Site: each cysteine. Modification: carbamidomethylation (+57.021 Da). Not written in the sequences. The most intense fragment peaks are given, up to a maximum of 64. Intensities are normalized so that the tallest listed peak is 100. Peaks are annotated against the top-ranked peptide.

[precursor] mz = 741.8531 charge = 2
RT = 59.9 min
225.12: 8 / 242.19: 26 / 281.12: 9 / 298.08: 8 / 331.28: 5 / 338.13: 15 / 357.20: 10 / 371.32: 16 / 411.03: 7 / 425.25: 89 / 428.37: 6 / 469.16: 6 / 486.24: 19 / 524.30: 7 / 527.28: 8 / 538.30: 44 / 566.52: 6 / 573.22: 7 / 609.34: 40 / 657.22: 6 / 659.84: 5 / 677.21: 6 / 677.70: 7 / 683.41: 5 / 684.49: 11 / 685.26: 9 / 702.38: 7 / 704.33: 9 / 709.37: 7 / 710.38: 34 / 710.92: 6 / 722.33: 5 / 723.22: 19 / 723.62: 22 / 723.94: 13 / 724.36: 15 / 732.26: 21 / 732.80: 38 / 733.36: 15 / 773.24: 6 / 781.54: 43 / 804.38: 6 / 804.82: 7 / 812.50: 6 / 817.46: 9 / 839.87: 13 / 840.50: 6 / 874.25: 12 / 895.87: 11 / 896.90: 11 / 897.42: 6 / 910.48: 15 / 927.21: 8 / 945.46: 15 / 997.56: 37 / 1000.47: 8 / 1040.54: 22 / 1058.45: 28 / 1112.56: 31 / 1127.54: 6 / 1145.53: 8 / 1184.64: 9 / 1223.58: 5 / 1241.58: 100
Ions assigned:
338.13  y2
425.25  y3
538.30  y4
609.34  y5
710.38  y6
781.54  y7
910.48  y8
997.56  y9
1112.56  y10
1241.58  y11
242.19  b2
371.32  b3
486.24  b4
573.22  b5
702.38  b6
773.24  b7
874.25  b8
945.46  b9
1058.45  b10
1145.53  b11
1223.58  y11-H2O
225.12  b2-NH3
469.16  b4-NH3
1040.54  b10-H2O
1127.54  b11-H2O
732.80  parent-H2O++
Leading candidate: LQEDSEATALSYR [high, 99%]
Monoisotopic mass: 1481.6998 Da
Error: -5.5 ppm
Cleavages seen: 10 of 12
Precursor neutral mass: 1481.692 Da

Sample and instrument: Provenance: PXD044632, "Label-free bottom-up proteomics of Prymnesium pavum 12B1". The sample derives from Prymnesium parvum. Sample details: strain: 12B1; material: lyophilized cell pellet; extract: tryptic peptides (urea/SDS lysate). Peptides were produced with trypsin as the protease. Setup: Orbitrap Fusion, CID. Expect fragment mass errors of up to 0.5 m/z.